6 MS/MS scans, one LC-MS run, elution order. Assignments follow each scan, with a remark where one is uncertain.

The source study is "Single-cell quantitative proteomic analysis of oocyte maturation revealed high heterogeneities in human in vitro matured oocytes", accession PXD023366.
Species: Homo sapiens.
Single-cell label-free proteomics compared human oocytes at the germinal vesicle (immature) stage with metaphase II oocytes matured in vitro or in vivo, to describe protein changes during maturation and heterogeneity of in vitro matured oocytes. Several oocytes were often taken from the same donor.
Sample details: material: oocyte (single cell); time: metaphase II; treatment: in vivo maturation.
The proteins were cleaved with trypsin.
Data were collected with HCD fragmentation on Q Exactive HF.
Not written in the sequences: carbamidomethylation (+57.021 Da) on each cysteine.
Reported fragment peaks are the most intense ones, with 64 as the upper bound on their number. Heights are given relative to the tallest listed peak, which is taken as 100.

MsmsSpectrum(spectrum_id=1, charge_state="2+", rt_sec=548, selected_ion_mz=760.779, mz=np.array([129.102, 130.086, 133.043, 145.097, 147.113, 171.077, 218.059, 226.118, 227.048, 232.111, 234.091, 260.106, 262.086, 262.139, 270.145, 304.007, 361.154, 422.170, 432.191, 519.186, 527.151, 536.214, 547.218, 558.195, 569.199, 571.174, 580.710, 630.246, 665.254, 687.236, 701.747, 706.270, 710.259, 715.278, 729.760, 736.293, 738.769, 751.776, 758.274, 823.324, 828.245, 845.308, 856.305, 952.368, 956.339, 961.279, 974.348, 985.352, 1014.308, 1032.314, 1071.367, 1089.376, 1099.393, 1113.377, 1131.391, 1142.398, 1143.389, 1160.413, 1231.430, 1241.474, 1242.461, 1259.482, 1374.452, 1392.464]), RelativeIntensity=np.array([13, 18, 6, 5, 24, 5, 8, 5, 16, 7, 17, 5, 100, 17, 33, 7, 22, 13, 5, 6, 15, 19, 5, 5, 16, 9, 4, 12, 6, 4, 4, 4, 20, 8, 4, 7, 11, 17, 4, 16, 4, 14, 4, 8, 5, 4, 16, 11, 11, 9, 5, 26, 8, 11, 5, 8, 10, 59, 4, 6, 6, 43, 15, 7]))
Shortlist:
1. TCVADESAENCDK with a sodium ion in place of a proton (+21.982 Da) (unlocalised) [0.90]
Observed mass: 1519.543 Da
Assigned peaks:
147.11  y1+
262.14  y2+
422.17  y3+
536.21  y4+
665.25  y5+
736.29  y6+
823.32  y7+
952.37  y8+
1089.38  y9+
1160.41  y10+
580.71  y10++
1259.48  y11+
630.25  y11++
710.26  y12++
262.09  b2+
361.15  b3+
432.19  b4+
569.20  b5+
856.31  b8+
985.35  b9+
1099.39  b10+
1374.45  b12+
129.10  y1-H2O+
130.09  y1-NH3+
519.19  y4-NH3+
1071.37  y9-H2O+
1142.40  y10-H2O+
1143.39  y10-NH3+
1241.47  y11-H2O+
1242.46  y11-NH3+
701.75  y12-NH3++
234.09  a2+
751.78  parent-H2O++
232.11  internal CV-CO
260.11  internal CV
133.04  Imm-C(cam)

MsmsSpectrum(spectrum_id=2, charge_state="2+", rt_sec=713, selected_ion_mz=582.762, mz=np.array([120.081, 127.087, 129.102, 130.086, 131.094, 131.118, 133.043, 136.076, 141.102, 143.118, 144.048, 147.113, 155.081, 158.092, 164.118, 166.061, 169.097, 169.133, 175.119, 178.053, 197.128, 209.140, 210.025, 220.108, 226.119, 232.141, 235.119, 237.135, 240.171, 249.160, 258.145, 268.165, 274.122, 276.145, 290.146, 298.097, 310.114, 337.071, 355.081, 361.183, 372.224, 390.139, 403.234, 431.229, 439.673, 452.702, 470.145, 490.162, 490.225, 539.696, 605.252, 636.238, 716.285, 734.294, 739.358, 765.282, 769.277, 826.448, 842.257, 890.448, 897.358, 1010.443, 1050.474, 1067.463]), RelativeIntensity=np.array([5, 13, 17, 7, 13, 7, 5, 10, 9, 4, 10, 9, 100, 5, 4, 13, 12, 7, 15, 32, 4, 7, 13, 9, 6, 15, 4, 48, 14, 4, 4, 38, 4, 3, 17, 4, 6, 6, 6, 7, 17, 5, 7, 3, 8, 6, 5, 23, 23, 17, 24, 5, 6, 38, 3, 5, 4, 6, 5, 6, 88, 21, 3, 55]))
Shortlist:
1. PGIYEDEEGR [0.99]
PTMs: none
Molecular formula: C49H73N13O20
Monoisotopic mass: 1163.5095 Da
Intensity explained: 54%
Backbone bonds with an ion: 9 of 9
Observed mass: 1163.509 Da
Assigned peaks:
175.12  y1+
232.14  y2+
361.18  y3+
490.23  y4+
605.25  y5+
734.29  y6+
897.36  y7+
1010.44  y8+
1067.46  y9+
155.08  b2+
268.17  b3+
431.23  b4+
158.09  y1-NH3+
716.29  y6-H2O+
127.09  a2+
240.17  a3+
403.23  a4+
136.08  Imm-Y

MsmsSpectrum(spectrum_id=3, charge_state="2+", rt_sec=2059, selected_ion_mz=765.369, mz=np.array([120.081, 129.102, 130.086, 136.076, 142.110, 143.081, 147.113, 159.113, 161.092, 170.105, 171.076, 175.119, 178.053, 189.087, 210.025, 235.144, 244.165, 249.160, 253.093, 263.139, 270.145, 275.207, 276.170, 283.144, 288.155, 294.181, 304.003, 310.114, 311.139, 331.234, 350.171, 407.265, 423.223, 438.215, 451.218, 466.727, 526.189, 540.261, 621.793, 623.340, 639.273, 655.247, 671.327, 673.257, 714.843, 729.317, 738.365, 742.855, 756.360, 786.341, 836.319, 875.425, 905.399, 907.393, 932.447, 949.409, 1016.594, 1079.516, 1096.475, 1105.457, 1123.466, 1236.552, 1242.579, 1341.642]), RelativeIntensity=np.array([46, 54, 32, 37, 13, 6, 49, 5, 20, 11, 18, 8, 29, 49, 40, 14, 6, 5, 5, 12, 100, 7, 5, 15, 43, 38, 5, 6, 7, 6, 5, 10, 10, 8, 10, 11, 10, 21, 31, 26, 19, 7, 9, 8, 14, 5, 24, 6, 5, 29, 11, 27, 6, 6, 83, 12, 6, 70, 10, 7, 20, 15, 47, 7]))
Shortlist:
1. TSVYFGHDSELFK [0.99]
PTMs: none
Molecular formula: C71H100N16O22
Monoisotopic mass: 1528.7198 Da
Intensity explained: 79%
Backbone bonds with an ion: 11 of 12
Observed mass: 1528.723 Da
Cleavage: one end was not made by the enzyme
Assigned peaks:
147.11  y1+
294.18  y2+
407.27  y3+
623.34  y5+
738.37  y6+
875.43  y7+
438.22  y7++
932.45  y8+
466.73  y8++
1079.52  y9+
540.26  y9++
1242.58  y10+
621.79  y10++
1341.64  y11+
671.33  y11++
714.84  y12++
189.09  b2+
288.16  b3+
451.22  b4+
907.39  b8+
1123.47  b10+
1236.55  b11+
129.10  y1-H2O+
130.09  y1-NH3+
276.17  y2-H2O+
171.08  b2-H2O+
270.15  b3-H2O+
1105.46  b10-H2O+
161.09  a2+
423.22  a4+
756.36  parent-H2O++
235.14  internal VY-CO
253.09  internal HD
263.14  internal VY
283.14  internal YF-CO
310.11  internal GHD
311.14  internal YF
350.17  internal SVY
120.08  Imm-F
136.08  Imm-Y

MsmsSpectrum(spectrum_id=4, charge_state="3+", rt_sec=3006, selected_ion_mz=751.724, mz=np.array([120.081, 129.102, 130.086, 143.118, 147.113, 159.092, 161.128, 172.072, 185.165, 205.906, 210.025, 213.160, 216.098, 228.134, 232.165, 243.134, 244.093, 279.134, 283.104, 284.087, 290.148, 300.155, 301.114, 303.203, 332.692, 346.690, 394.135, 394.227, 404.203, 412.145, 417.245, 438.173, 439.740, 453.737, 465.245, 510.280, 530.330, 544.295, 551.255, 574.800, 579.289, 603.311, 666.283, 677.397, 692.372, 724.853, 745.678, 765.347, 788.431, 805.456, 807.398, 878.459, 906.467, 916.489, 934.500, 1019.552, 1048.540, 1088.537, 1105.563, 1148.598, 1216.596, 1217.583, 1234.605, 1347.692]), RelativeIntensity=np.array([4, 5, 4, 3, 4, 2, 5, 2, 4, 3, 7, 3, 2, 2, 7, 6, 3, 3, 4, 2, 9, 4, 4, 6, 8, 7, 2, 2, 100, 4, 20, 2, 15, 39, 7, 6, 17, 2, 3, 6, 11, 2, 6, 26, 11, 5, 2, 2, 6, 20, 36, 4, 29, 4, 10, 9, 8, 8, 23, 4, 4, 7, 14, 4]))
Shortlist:
1. KEYASLIELTTQSLSELEAQ [0.55]
Observed mass: 2252.150 Da
Assigned peaks:
1105.56  y10+
579.29  b5+
290.15  b5++
692.37  b6+
346.69  b6++
805.46  b7+
934.50  b8+
1088.54  y10-NH3+
788.43  b7-NH3+
394.23  b7-H2O++
916.49  b8-H2O+

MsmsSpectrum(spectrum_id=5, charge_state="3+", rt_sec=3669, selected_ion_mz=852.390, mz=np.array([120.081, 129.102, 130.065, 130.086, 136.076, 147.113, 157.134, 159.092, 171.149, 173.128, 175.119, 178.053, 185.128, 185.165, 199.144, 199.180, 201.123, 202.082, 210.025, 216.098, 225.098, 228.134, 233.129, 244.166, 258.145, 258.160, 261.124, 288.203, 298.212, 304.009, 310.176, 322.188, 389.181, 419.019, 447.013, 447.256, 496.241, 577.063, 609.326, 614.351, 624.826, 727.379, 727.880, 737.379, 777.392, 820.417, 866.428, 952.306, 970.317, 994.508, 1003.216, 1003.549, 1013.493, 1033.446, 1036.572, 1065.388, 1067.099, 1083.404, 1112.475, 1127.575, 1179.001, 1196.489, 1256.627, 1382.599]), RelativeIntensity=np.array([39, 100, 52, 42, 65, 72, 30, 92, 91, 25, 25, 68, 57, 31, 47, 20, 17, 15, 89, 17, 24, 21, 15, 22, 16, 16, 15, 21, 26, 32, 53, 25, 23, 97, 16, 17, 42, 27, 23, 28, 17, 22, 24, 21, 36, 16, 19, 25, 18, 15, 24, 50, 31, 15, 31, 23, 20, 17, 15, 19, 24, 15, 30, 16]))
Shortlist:
1. VVIDGSWHSFDEDDRYWWKN isolated at M+1 [0.30]
2. TVYAPSPNSDDFNRESPSYPSPK [0.05]
Observed mass: 2554.148 Da (M+1 peak)
Assigned peaks (best match):
199.14  b2+
171.15  a2+
120.08  Imm-F
136.08  Imm-Y
159.09  Imm-W

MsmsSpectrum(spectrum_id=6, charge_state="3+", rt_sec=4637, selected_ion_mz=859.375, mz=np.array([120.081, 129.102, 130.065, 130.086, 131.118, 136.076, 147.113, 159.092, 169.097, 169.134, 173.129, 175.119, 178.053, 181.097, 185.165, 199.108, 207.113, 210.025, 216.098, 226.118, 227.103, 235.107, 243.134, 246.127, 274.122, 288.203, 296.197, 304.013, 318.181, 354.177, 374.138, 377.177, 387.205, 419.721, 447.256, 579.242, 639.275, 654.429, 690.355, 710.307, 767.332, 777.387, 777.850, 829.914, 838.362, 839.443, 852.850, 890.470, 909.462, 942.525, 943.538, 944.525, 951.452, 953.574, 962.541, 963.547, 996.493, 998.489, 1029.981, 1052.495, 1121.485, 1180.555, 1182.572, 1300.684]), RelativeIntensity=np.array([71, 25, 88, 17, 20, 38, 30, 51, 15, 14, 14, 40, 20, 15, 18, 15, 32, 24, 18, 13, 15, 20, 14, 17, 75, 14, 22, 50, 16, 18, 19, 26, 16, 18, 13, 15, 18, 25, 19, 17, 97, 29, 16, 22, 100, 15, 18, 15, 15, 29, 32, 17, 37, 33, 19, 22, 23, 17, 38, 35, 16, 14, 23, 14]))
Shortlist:
1. SFENTAADWPEM[+15.9949]QTLAGAFDSDR isolated at M+1 [0.90]
2. SFENTAADW[+15.9949]PEMQTLAGAFDSDR isolated at M+1 [0.05]
PTMs: oxidation on M12
Molecular formula: C110H159N29O41S
Monoisotopic mass: 2574.0969 Da
Intensity explained: 34%
Backbone bonds with an ion: 11 of 22
Observed mass: 2575.103 Da (M+1 peak)
Assigned peaks (best match):
175.12  y1+
377.18  y3+
639.28  y5+
710.31  y6+
767.33  y7+
838.36  y8+
951.45  y9+
1052.50  y10+
1180.56  y11+
235.11  b2+
579.24  b5+
207.11  a2+
374.14  internal PEM[+15.9949]
120.08  Imm-F
159.09  Imm-W